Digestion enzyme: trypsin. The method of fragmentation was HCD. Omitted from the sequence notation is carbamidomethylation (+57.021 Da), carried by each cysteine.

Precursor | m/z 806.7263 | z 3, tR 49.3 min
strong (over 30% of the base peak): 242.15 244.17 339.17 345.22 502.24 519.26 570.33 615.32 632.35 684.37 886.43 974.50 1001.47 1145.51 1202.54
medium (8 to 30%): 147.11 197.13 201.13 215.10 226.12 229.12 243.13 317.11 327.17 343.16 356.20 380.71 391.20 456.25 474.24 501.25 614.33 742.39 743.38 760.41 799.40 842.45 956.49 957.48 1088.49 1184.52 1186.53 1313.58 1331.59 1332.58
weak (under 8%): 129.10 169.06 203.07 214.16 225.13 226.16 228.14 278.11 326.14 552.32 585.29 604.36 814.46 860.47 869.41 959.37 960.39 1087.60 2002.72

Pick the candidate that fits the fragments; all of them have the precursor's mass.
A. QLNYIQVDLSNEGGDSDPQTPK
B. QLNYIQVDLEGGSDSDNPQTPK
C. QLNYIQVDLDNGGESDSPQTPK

Answer: B

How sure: firm, 99%
Matched peaks: 129.10 = y1-18; 147.11 = y1; 201.13 = int. DL-28; 203.07 = int. SD; 214.16 = a2; 215.10 = int. VD; 225.13 = b2-17; 226.12 = int. PQ; 226.16 = y2-18; 228.14 = y4-18(2+); 229.12 = int. DL; 242.15 = b2; 243.13 = int. LE; 244.17 = y2; 278.11 = int. NY; 317.11 = int. SDN; 327.17 = int. PQT; 339.17 = b3-17; 343.16 = int. QVD; 345.22 = y3; 356.20 = b3; 391.20 = y7-18(2+); 456.25 = y4-17; 501.25 = b4-18; 502.24 = b4-17; 519.26 = b4; 552.32 = y5-18; 570.33 = y5; 614.33 = b5-18; 615.32 = b5-17; 632.35 = b5; 684.37 = y6; 742.39 = b6-18; 743.38 = b6-17; 760.41 = b6; 799.40 = y7; 842.45 = b7-17; 869.41 = y8-17; 886.43 = y8; 956.49 = b8-18; 957.48 = b8-17; 974.50 = b8; 1001.47 = y9; 1087.60 = b9; 1088.49 = y10; 1145.51 = y11; 1184.52 = y12-18; 1202.54 = y12; 1313.58 = y13-18; 1331.59 = y13; 1332.58 = y13 M+1